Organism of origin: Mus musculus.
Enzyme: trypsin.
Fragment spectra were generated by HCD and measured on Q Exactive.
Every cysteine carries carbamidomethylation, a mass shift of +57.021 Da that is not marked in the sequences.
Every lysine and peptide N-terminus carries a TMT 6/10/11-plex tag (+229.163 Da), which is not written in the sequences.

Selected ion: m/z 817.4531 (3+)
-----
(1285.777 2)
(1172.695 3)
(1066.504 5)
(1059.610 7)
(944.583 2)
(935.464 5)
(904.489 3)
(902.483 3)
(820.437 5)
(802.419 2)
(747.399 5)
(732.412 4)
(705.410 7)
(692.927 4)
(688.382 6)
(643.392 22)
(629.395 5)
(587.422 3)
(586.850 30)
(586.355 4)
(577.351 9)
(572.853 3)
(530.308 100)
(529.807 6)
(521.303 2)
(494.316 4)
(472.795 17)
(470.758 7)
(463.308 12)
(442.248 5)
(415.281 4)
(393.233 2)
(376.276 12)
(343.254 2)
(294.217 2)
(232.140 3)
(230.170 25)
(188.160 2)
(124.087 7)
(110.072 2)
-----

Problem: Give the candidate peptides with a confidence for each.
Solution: KLEDDILVMDDQNSK (almost certain)

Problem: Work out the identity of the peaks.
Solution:
376.276: y1 +K
463.308: y2 +S
577.351: y3 +N
705.410: y4 +Q
820.437: y5 +D
935.464: y6 +D
1066.504: y7 +M
294.217: b1++ +K
415.281: b3++ +LE
944.583: b4 +D
472.795: b4++
1059.610: b5 +D
530.308: b5++
1172.695: b6 +I
586.850: b6++
1285.777: b7 +L
643.392: b7++
692.927: b8++ +V
688.382: y4-NH3
802.419: y5-H2O
521.303: b5-H2O++
230.170: whole tag

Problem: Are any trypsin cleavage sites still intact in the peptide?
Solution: Missed sites: 1, after K1.